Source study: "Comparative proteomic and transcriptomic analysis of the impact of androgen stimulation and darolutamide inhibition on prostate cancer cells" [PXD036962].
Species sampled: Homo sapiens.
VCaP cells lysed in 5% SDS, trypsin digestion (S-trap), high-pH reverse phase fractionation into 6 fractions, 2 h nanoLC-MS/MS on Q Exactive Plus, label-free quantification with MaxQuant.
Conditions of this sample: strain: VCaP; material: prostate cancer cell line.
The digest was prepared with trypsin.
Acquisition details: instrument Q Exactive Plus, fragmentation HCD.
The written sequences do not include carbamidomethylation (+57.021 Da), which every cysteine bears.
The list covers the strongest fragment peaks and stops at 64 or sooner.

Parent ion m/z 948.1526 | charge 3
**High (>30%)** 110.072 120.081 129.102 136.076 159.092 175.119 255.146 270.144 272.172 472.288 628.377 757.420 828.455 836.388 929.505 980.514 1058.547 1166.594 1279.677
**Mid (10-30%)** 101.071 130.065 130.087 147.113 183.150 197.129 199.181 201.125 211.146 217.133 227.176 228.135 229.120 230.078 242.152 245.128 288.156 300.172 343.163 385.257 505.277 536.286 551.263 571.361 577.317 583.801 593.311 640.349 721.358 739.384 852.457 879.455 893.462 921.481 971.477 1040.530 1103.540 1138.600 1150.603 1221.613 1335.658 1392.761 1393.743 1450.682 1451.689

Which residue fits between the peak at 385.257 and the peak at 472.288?
Taking the difference yields 87.031, in agreement with serine (S), residue mass 87.032.

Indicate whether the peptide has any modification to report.
No, none.

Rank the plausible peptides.
SSLLNSHLQWLLDNYETAEGVSLPR - 99%

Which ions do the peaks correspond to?
101.071 [Q immonium] | 110.072 [H immonium] | 136.076 [Y immonium] | 159.092 [W immonium] | 175.119 [y1] | 183.150 [int LP-CO] | 199.181 [int LL-CO] | 201.125 [int SL] | 211.146 [int LP] | 227.176 [int LL] | 228.135 [y4-NH3++] | 229.120 [int LD] | 230.078 [int DN] | 242.152 [int LQ] | 255.146 [y2-NH3] | 270.144 [b3-H2O] | 272.172 [y2] | 288.156 [b3] | 300.172 [int WL] | 343.163 [int LDN] | 385.257 [y3] | 472.288 [y4] | 571.361 [y5] | 583.801 [b10++] | 628.377 [y6] | 640.349 [b11++] | 721.358 [b7-H2O] | 757.420 [y7] | 828.455 [y8] | 852.457 [b8] | 929.505 [y9] | 980.514 [b9] | 1040.530 [y10-H2O] | 1058.547 [y10] | 1138.600 [a10] | 1166.594 [b10] | 1221.613 [y11] | 1279.677 [b11] | 1335.658 [y12] | 1392.761 [b12] | 1450.682 [y13] | 1451.689 [y13 M+1]

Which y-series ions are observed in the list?
y1, y2, y3, y4, y5, y6, y7, y8, y9, y10, y11, y12 and y13.

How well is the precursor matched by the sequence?
Theoretical m/z 948.1505; mass error +2.2 ppm.